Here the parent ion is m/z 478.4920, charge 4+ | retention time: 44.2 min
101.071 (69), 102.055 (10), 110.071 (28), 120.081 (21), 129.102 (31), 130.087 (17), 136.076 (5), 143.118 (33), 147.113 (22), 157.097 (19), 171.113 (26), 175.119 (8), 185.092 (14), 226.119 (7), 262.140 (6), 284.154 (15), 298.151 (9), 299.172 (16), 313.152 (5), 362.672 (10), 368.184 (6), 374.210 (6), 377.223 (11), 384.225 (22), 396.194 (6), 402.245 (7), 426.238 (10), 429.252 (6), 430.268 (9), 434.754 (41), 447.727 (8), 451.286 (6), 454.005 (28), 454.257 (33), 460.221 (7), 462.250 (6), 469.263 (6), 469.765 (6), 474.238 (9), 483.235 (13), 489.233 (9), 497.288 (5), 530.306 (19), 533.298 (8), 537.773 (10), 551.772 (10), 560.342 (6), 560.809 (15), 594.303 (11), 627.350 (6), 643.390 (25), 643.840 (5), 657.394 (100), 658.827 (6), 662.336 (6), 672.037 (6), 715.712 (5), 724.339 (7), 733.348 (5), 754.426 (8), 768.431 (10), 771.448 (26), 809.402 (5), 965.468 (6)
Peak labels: 102.055: imm(E), 110.071: imm(H), 120.081: imm(F), 129.102: y(1)-H2O, 130.087: y(1)-NH3, 147.113: y(1), 262.140: y(2), 298.151: b(5)^2+, 362.672: b(6)^2+, 368.184: b(10)^3+, 447.727: b(8)^2+, 460.221: b(12)^3+, 474.238: parent-NH3^4+, 489.233: b(13)^3+, 533.298: y(5), 551.772: b(10)^2+, 594.303: y(11)^2+, 658.827: y(12)^2+, 662.336: y(6), 724.339: b(6), 733.348: b(13)^2+, 809.402: y(7)
Peptide matches:
1. ARETHELGAHFESLADK (prob. 0.99)
Elemental formula: C82H127N25O28
Order not fixed by the main ion series: A1-H5, L7-G8, A9-H10, L14-A15
Looks chimeric with: SPQLQNLR, 2+, precursor 478.27. Ions: 175.119: y(1), 185.092: b(2), 313.152: b(3), 402.245: y(3), 426.238: b(4), 530.306: y(4), 643.390: y(5), 771.448: y(6)

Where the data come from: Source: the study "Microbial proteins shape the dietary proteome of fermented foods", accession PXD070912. Recorded for this sample: material: tempeh; extract: SDS lysate, S-Trap tryptic peptides. Peptides were generated by digestion with trypsin. Instrument: Orbitrap Exploris 480, HCD.